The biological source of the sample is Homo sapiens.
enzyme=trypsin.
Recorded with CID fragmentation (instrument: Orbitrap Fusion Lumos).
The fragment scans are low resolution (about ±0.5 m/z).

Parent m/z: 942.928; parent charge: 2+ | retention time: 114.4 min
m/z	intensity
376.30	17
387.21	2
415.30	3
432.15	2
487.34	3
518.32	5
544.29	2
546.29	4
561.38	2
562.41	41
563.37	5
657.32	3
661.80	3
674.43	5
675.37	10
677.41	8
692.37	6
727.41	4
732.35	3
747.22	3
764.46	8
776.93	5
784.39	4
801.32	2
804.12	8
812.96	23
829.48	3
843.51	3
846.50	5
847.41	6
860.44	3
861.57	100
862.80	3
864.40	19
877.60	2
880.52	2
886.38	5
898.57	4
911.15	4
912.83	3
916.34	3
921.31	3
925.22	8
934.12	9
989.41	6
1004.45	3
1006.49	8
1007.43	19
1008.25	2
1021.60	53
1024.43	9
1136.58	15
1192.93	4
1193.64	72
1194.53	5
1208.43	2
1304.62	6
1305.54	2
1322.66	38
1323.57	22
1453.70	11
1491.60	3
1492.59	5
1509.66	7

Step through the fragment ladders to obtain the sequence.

A neutral mass of 1883.841 Da follows from the precursor at m/z 942.928 with charge 2+.

y series, reading in from the C-terminus, initial value water plus a proton (19.018):
y1 376.30: +357.28 = K(+229.16)
y2 562.41: +186.11 = W
y3 677.41: +115.00 = D
y4 764.46: +87.05 = S
y5 861.57: +97.11 = P
y6 1021.60: +160.03 = C(+57.02)
y7 1136.58: +114.98 = D
y8 1193.64: +57.06 = G
y9 1322.66: +129.02 = E
y10 1453.70: +131.04 = M
The gap from the last y ion to the whole peptide (MH+) is 431.15, which corresponds to a gap, left open

Beginning at a proton (1.007), read the b ions from the N-terminus:
b 432.15: +431.14 = a gap, left open
b 563.37: +131.22 = M
b 692.37: +129.00 = E
b 864.40: +172.03 = possibly A + T, or D + G (order not shown)
b 1024.43: +160.03 = C(+57.02)
b 1208.43: +184.00 = possibly A + L/I, or P + S (order not shown)
b 1323.57: +115.14 = D
b 1509.66: +186.09 = W
MH+ - H2O - last b ion: 357.18 = K(+229.16)

Putting the steps together: (431.14 Da)MEGDC(cam)PSDWK(tmt). This is not a full sequence.

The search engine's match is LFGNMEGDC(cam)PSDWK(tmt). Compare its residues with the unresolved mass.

LFGN accounts for the 431.14 gap (calc. 431.217).
The peptide's calculated mass is 1883.839 Da.

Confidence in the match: 0.99
Fragment ions: 376.30 (y1); 562.41 (y2); 677.41 (y3); 764.46 (y4); 861.57 (y5); 1021.60 (y6); 1136.58 (y7); 1193.64 (y8); 1322.66 (y9); 1453.70 (y10); 727.41 (y10^2+); 784.39 (y11^2+); 812.96 (y12^2+); 432.15 (b4); 563.37 (b5); 692.37 (b6); 864.40 (b8); 1024.43 (b9); 1208.43 (b11); 1323.57 (b12); 1509.66 (b13); 843.51 (y5-18); 1004.45 (y6-17); 1304.62 (y9-18); 415.30 (b4-17); 546.29 (b5-17); 674.43 (b6-18); 675.37 (b6-17); 732.35 (b7-17); 846.50 (b8-18); 847.41 (b8-17); 1006.49 (b9-18); 1007.43 (b9-17); 1491.60 (b13-18); 1492.59 (b13-17); 934.12 (parent-18^2+); 1008.25 (b9-17 M+1); 1194.53 (y8 M+1)